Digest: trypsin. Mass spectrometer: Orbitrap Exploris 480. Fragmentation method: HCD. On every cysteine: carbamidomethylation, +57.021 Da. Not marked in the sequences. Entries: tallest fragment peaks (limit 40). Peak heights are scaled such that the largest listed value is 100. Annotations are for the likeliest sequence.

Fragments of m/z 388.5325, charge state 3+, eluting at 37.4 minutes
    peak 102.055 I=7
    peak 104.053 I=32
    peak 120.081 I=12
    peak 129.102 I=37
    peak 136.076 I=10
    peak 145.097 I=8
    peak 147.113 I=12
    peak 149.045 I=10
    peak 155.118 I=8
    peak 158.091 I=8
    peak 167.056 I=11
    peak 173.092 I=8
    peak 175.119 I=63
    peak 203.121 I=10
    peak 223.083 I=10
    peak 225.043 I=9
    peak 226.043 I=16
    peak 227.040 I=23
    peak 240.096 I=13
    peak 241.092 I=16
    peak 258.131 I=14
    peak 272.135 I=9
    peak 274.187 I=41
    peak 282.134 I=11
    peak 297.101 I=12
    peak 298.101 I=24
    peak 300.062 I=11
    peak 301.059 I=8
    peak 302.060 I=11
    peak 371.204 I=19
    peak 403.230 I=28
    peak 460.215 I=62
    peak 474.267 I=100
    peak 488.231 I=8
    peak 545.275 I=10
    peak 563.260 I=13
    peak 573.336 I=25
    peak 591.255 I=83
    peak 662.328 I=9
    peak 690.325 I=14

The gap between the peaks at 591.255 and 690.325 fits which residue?
Gap 99.070: valine (V), residue mass 99.068.

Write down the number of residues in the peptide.
Peptide length = 10 residues.

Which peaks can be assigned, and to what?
{"y1": 175.119, "y2": 274.187, "y3": 403.230, "y4": 474.267, "y5": 573.336, "b4": 460.215, "b5": 591.255, "b6": 690.325, "y1-17": 158.091, "a5": 563.260, "a6": 662.328, "immonium E": 102.055, "immonium M": 104.053}

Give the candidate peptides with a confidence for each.
SRSEMVAEVR, probability 99%

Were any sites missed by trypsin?
1: after R2.

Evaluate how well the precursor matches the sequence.
Calculation gives m/z 388.5328, hence an error of -0.7 ppm.

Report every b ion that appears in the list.
b4, b5 and b6.

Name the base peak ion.
m/z 474.267, ion y4, the last 4 residues (AEVR), charge 1+.